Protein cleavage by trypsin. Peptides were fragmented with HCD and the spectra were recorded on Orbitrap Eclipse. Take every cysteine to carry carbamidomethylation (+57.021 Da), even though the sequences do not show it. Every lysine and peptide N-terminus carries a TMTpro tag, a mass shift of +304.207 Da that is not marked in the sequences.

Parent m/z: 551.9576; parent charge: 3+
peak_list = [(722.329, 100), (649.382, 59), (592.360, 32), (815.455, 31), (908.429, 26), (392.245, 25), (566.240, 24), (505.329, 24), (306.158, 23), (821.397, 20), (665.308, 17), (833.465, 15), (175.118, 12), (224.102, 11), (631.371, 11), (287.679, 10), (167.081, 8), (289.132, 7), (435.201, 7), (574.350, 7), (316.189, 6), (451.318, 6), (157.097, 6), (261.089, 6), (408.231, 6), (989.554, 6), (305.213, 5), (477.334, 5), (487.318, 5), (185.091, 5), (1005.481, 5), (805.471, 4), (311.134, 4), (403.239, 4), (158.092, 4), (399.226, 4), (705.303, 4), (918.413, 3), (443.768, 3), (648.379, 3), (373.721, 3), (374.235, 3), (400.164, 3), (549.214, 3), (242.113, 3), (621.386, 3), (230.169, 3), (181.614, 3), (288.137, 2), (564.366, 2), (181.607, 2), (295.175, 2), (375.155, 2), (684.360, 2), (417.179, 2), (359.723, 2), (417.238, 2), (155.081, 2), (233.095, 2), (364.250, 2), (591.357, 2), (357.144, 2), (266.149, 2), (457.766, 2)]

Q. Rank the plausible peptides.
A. SISGPSVGVMEMR
Confidence in the match: very high, 99%

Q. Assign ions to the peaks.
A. 175.118 y1; 306.158 y2; 435.201 y3; 566.240 y4; 665.308 y5; 722.329 y6; 821.397 y7; 908.429 y8; 1005.481 y9; 392.245 b1; 505.329 b2; 592.360 b3; 649.382 b4; 833.465 b6; 989.554 b8; 158.092 y1-NH3; 289.132 y2-NH3; 549.214 y4-NH3; 705.303 y6-NH3; 487.318 b2-H2O; 574.350 b3-H2O; 631.371 b4-H2O; 815.455 b6-H2O; 364.250 a1; 477.334 a2; 564.366 a3; 621.386 a4; 805.471 a6; 155.081 internal-GP; 157.097 internal-VG; 167.081 internal-PS-H2O; 185.091 internal-PS; 224.102 internal-SGP-H2O; 233.095 internal-ME-CO; 242.113 internal-SGP; 261.089 internal-ME; 288.137 internal-GVM; 417.179 internal-GVME; 305.213 tag ion

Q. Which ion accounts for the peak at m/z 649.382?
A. The ion at m/z 649.382 is b4, corresponding to the first 4 residues (SISG), charge 1+.

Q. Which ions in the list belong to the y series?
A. y1, y2, y3, y4, y5, y6, y7, y8 and y9.

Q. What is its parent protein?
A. Nucleoporin NUP35 (NUP35, Q8NFH5), residues 53 to 65.

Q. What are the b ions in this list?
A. b1, b2, b3, b4, b6 and b8.